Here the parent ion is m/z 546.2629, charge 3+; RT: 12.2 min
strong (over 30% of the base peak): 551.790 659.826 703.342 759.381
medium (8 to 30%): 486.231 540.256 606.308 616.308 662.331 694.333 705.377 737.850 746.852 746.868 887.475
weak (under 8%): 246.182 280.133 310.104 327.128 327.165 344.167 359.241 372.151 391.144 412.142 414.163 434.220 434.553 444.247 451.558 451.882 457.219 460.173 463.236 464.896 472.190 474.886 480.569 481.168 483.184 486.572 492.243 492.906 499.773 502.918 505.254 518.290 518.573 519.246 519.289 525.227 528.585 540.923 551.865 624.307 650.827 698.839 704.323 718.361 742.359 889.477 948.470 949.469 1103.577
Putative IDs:
1) GSSSSESQKPC[+71.0371]EALR (firm, 99%)
PTMs: propionamide on C11
Molecular formula: C64H109N21O27S
Theoretical neutral mass: 1635.7522 Da
Error: +8.9 ppm
Backbone bonds with an ion: 9 of 14
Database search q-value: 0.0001
Protein's organism: Homo sapiens
Order not fixed by the main ion series: G1-S2, S7-Q8, C11-E12, A13-R15
Peaks accounted for:
359.241  y3
662.331  y5
759.381  y6
887.475  y7
444.247  y7²⁺
551.790  y9²⁺
616.308  y10²⁺
659.826  y11²⁺
703.342  y12²⁺
746.852  y13²⁺
742.359  y6-NH3
650.827  y11-H2O²⁺
694.333  y12-H2O²⁺
737.850  y13-H2O²⁺
540.256  precursor-H2O³⁺
391.144  SSSE internal
472.190  PC[+71.0371]EA internal

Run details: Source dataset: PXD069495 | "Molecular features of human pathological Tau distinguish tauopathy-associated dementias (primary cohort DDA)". The sample is from Homo sapiens. The peptides result from digestion with trypsin. Mass spectrometer: timsTOF Pro.